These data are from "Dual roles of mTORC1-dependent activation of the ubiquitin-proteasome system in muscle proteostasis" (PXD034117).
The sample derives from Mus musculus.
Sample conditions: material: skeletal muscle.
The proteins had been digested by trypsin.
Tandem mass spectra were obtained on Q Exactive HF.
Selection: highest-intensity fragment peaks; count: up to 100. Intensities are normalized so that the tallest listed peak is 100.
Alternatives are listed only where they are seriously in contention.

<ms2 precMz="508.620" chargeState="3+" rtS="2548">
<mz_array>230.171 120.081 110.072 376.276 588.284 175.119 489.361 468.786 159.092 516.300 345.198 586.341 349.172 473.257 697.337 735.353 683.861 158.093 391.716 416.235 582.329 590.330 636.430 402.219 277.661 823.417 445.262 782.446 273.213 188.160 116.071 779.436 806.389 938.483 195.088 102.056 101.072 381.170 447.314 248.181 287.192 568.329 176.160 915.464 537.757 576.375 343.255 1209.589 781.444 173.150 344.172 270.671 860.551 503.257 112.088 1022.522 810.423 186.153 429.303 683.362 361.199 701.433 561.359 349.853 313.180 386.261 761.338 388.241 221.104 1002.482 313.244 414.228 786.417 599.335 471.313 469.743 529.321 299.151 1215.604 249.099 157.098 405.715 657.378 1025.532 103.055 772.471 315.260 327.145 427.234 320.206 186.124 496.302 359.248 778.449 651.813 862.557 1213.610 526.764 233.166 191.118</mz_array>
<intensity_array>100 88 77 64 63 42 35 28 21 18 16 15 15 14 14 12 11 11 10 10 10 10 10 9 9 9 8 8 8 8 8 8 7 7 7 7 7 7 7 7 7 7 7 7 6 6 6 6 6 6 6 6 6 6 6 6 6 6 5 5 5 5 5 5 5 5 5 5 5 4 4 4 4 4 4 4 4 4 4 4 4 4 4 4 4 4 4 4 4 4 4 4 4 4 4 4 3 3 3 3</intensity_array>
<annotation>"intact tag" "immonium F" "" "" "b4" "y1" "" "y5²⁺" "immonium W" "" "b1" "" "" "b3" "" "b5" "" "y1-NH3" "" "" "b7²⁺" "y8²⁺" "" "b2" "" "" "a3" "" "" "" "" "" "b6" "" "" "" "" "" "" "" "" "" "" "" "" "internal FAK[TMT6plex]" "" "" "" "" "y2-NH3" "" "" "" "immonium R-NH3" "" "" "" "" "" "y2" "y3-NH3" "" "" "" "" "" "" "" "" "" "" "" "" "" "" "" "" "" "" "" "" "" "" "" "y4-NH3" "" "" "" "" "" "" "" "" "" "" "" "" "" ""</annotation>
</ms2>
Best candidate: [TMT6plex]-DGADFAK[TMT6plex]WR
ID confidence: very strong
Other possibilities: -
Modified residues: a TMT 6/10/11-plex tag on the N-terminus and a TMT 6/10/11-plex tag on K7; Share of listed intensity explained: 42%; Bonds covered: 8 of 8; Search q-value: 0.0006; Measured neutral mass: 1522.838 Da; Order not shown by the fragments: none